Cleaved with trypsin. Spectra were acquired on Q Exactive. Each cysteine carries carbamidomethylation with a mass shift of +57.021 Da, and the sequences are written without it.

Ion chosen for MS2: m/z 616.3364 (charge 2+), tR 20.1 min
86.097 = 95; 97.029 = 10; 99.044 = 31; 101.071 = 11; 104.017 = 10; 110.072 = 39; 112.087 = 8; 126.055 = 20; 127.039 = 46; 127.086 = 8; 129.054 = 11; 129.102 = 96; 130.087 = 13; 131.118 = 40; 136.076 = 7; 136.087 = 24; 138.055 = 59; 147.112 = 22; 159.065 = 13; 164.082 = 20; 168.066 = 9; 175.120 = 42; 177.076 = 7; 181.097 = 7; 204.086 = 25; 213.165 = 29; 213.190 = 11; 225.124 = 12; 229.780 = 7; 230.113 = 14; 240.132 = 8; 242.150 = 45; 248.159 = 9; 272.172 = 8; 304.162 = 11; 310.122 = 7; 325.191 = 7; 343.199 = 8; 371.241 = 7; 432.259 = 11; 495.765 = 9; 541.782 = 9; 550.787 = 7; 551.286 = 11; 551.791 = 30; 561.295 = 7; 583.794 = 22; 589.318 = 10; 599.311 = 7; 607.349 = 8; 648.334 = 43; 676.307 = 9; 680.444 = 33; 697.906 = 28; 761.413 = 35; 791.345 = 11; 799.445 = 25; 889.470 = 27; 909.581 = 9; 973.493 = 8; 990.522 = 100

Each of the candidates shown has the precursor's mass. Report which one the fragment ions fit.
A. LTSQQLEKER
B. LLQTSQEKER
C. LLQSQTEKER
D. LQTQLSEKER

Candidate D.

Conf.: confident, 99%
Explained peaks: 175.120 y1 +R; 304.162 y2 +E; 432.259 y3 +K; 561.295 y4 +E; 648.334 y5 +S; 761.413 y6 +L; 889.470 y7 +Q; 990.522 y8 +T; 495.765 y8^2+; 242.150 b2 +LQ; 343.199 b3 +T; 973.493 y8-NH3; 550.787 y9-H2O^2+; 551.286 y9-NH3^2+; 225.124 b2-NH3; 325.191 b3-H2O; 86.097 imm. L/I; 101.071 imm. Q; 112.087 imm. R-NH3